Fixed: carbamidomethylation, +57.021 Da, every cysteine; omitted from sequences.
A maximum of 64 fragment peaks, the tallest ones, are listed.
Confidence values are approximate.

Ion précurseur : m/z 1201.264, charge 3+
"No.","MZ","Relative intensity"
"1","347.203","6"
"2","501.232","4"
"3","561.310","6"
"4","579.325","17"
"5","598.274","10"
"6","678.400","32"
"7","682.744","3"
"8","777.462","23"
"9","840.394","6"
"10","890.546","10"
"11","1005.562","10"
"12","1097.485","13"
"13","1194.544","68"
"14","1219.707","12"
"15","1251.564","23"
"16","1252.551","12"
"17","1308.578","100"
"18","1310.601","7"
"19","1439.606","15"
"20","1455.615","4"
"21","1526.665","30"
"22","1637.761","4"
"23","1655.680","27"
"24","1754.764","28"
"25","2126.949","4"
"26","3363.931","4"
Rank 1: IGIASHVVLDTIKGADGTVVESMGGPPCYCGITAR [almost certain]
Mods: only the fixed ones
Formula: C154H253N43O50S3
Theoretical neutral mass: 3600.7739 Da
Intensity explained: 90%
Cleavages seen: 17 of 34
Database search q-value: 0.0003
Organism: Nitrososphaera viennensis
Observed mass: 3600.770 Da
Stretches of unproven order: I1-H6, T11-I12, K13-A15, D16-V19, P27-C28, Y29-I32, T33-R35
Peak assignments: {"y3": 347.203, "b6-H2O": 561.310, "b6": 579.325, "b7": 678.400, "b8": 777.462, "y7": 840.394, "b9": 890.546, "b10": 1005.562, "y9": 1097.485, "y10": 1194.544, "b12": 1219.707, "y11": 1251.564, "y12": 1308.578, "y13": 1439.606, "y14": 1526.665, "y15": 1655.680, "y16": 1754.764, "y20": 2126.949}

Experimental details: The specimen is from Nitrososphaera viennensis EN76. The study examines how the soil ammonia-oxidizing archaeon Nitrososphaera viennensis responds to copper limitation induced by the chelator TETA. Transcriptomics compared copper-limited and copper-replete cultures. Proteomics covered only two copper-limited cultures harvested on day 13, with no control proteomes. The sample: strain: EN76; material: cells; treatment: copper limitation (TETA chelator); time: 13 days; extract: TRIzol protein extract. The protein sample was treated with trypsin for digestion. These spectra were measured on Q Exactive Plus. Multiply charged fragments may be listed at their singly charged m/z, since the data were charge-deconvoluted.